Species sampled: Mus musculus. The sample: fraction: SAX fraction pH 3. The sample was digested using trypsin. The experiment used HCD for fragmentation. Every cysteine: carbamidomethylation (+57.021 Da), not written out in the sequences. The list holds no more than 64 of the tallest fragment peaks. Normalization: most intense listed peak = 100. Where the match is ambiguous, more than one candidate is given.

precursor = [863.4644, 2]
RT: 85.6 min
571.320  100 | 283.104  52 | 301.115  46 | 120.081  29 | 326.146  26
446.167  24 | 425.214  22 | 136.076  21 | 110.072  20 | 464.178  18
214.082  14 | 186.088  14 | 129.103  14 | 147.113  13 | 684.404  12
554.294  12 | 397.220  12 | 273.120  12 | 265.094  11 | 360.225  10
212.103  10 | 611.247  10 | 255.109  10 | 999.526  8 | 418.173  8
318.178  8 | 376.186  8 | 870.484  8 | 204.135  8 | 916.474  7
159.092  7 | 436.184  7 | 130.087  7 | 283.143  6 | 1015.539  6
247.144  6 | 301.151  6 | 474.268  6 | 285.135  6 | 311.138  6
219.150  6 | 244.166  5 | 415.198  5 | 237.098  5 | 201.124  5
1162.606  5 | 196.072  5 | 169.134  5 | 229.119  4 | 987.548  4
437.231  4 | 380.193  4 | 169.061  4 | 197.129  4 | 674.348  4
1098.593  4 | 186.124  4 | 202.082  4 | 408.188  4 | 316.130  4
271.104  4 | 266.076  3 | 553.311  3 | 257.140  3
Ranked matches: {"TRTTVDELVFFVNGK": "probable"}
Mods: none; Chemical formula: C78H124N20O24; Monoisotopic mass: 1724.9097 Da; Mass error: +2.6 ppm; Matched intensity: 17%; Bonds covered: 7 of 14; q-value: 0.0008; Protein: Xanthine dehydrogenase/oxidase (Xdh, Q00519); Position in protein: 2-16; Order not fixed by the main ion series: T1-D6, E7-L8, F11-V12
Explained peaks: 120.081 = F immonium, 129.103 = y1-H2O, 130.087 = y1-NH3, 147.113 = y1, 186.124 = y2-H2O, 204.135 = y2, 301.151 = y3-NH3, 318.178 = y3, 397.220 = y7-NH3++, 674.348 = b6, 916.474 = b8, 987.548 = a9, 1015.539 = b9, 1162.606 = b10